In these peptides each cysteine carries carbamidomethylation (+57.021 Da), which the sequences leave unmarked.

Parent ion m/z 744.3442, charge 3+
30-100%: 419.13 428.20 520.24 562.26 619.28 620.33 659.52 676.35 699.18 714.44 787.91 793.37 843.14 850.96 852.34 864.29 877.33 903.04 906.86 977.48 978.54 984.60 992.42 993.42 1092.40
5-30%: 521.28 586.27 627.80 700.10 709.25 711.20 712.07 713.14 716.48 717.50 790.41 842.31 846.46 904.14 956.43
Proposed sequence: EQLCYVALDFDEEVTNSAK
Probability: 0.99
Not ruled out: none
Modifications: only the fixed ones
Elemental formula: C96H147N23O36S
Mass error: +0.4 ppm
Neutral mass: 2230.011 Da
Annotated peaks:
419.13	y4
520.24	y5
619.28	y6
877.33	y8
992.42	y9
627.80	y11^2
850.96	y15^2
793.37	b6
864.29	b7
977.48	b8
1092.40	b9
906.86	b15^2
842.31	y15-NH3^2 or y15-H2O^2
521.28	y5+i
993.42	y9+i

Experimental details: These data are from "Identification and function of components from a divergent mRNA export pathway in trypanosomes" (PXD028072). Sample: Trypanosoma cruzi Dm28c. Sample conditions: strain: Dm28c; genotype: wild type. Peptides were generated by digestion with trypsin. Tandem mass spectra were obtained on LTQ Orbitrap XL ETD. Fragment m/z values are accurate only to about 0.5.